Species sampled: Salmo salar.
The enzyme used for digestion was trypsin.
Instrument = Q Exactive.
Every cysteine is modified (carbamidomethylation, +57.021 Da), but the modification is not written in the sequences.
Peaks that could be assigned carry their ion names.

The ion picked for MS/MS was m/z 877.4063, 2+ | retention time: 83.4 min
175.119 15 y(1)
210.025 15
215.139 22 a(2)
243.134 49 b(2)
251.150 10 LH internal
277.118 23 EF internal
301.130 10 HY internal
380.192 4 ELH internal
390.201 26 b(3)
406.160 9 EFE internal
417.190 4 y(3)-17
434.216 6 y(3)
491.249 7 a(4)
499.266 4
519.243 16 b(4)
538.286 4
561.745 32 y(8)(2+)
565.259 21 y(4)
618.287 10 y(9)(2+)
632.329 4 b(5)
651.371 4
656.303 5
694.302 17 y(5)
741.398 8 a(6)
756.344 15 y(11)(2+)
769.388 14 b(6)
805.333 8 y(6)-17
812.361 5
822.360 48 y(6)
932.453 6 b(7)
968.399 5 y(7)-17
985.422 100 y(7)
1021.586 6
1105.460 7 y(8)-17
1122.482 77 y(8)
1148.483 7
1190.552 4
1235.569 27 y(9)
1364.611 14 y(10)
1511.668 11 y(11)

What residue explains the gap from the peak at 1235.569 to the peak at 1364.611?
That is a gap of 129.042, so it matches glutamate (E) (residue mass 129.043).

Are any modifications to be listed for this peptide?
No, there is none to report.

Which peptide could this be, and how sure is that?
* IEFELHYQEMMQR [99%]